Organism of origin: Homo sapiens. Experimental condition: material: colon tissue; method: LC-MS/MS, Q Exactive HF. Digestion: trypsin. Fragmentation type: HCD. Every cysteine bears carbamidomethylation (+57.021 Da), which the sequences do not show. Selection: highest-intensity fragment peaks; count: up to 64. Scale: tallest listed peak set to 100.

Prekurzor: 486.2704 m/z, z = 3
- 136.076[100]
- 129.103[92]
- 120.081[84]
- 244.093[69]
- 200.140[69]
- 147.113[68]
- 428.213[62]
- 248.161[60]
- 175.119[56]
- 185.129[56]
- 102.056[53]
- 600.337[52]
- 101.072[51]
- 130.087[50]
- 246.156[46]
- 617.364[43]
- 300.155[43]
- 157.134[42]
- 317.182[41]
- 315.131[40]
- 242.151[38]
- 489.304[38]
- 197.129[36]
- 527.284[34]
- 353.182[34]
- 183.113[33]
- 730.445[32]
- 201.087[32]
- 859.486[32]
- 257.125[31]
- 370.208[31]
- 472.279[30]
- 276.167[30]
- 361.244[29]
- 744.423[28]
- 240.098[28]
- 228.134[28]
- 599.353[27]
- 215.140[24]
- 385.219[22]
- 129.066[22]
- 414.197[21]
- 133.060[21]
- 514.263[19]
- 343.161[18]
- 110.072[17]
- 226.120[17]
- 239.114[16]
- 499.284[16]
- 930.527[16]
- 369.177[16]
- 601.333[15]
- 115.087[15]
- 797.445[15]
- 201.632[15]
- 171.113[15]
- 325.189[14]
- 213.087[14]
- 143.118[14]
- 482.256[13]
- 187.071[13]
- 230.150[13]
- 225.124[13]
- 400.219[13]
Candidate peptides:
#1 LADQVAEIQQLTK, probability 0.99
Monoisotopic mass: 1455.7933 Da
Bonds covered: 11 of 12
Residues the ladder does not order: L1-A2
Peak labels: 147.113 -> y1, 248.161 -> y2, 361.244 -> y3, 489.304 -> y4, 617.364 -> y5, 730.445 -> y6, 859.486 -> y7, 930.527 -> y8, 185.129 -> b2, 300.155 -> b3, 428.213 -> b4, 527.284 -> b5, 129.103 -> y1-H2O, 130.087 -> y1-NH3, 230.150 -> y2-H2O, 472.279 -> y4-NH3, 599.353 -> y5-H2O, 600.337 -> y5-NH3, 157.134 -> a2, 400.219 -> a4, 315.131 -> int(ADQ), 343.161 -> int(DQV), 370.208 -> int(IQQ), 414.197 -> int(ADQV), 101.072 -> Imm-Q, 102.056 -> Imm-E